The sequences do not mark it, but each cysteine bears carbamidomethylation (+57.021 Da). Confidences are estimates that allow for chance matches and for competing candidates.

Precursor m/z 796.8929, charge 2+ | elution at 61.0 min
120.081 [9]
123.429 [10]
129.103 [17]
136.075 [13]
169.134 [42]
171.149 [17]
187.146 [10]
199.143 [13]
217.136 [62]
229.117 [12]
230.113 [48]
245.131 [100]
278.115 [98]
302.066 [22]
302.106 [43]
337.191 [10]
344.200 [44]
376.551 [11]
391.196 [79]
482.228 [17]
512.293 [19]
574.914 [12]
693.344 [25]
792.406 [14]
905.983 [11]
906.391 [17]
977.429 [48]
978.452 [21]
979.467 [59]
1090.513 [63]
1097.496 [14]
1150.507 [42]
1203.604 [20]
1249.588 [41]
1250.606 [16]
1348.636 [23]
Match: IMVVDNEVSSSDVAK
Match confidence: high
PTMs: none
Theoretical neutral mass: 1591.7763 Da
Backbone bonds with an ion: 5 of 14
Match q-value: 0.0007
From protein: PTS mannose transporter subunit IIAB (BSQ49_00105, A0A3Q8CAQ2)
Position in protein: 30-44
Species: Liquorilactobacillus hordei
Measured neutral mass: 1591.771 Da
Order taken from the database: I1-M2, D5-E7, S9-K15
Annotated peaks: y1-18 129.103 | a2 217.136 | b2 245.131 | b3 344.200 | y7 693.344 | y8 792.406 | y11 1150.507 | y12 1249.588 | y13 1348.636

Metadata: Conditions of this sample: organism: Liquorilactobacillus hordei; strain: TMW 1.1822; material: whole culture cells; treatment: none (single culture); time: 10 hour; medium: water kefir medium. The digestion used trypsin. For these measurements the instrument was Q Exactive HF and fragmentation was done by HCD.